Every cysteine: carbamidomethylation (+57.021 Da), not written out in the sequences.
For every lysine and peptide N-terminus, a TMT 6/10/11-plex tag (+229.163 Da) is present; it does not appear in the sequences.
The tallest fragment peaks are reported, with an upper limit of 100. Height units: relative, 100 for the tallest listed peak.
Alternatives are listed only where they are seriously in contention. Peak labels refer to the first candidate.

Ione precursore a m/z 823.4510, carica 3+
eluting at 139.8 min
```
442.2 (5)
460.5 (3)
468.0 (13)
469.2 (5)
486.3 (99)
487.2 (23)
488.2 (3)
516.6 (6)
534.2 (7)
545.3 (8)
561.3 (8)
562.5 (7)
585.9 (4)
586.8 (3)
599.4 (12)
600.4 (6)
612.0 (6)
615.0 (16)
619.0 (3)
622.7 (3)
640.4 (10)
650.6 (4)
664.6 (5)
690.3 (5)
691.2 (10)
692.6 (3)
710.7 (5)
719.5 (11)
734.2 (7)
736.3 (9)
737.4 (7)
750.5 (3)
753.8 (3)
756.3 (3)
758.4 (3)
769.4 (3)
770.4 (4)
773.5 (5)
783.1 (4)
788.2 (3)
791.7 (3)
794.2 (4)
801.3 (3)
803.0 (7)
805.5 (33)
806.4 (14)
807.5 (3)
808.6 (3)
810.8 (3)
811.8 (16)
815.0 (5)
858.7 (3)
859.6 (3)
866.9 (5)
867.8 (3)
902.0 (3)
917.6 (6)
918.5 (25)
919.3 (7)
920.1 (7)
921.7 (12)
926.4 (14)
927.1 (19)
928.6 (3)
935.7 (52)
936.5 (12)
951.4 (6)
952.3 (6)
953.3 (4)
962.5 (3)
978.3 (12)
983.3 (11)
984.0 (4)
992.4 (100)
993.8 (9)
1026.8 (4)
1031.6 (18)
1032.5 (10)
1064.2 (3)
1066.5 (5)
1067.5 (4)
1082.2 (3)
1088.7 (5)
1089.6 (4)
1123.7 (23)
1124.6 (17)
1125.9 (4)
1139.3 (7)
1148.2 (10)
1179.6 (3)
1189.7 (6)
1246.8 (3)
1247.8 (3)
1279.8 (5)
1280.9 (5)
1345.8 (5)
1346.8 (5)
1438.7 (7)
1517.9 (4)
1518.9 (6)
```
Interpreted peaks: y(4)-NH3 (469.2), y(4) (486.3), y(4)+i (487.2), b(3) (561.3), y(5) (599.4), y(5)+i (600.4), y(11)(2+) (612.0), b(10)-H2O(2+) (615.0), y(12)(2+) (640.4), y(13)(2+) (691.2), y(14)(2+) (719.5), b(5) (805.5), b(6) (918.5), b(6)+i (919.3), b(16)-H2O(2+) (926.4), b(16)(2+) (935.7), b(17)(2+) (992.4), b(7) (1031.6), b(7)+i (1032.5), y(9) (1066.5), y(9)+i (1067.5), b(8) (1088.7), b(8)+i (1089.6), y(10) (1123.7), y(10)+i (1124.6), b(9) (1189.7), b(10) (1246.8), y(12) (1279.8), y(12)+i (1280.9), b(11) (1345.8), b(13) (1517.9)
Suggested sequence: ALFEDLLGTGVGDQSHIPTIR [99%]
Modifications: only the fixed ones
Monoisotopic mass: 2467.3274 Da
Backbone bonds with an ion: 12 of 20
Residues whose order the peaks leave open: A1-F3, E4-D5, Q14-H16, P18-R21

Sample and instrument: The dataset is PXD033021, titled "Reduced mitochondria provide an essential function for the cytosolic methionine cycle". The sample is from Paratrimastix pyriformis. Experimental condition: material: cells; tmt channels: differential centrifugation subcellular fractions (LOPIT). The digest was prepared with trypsin. Precursors were fragmented using CID; instrument: Orbitrap Fusion. Fragment masses are of low resolution, good to about 0.5 m/z.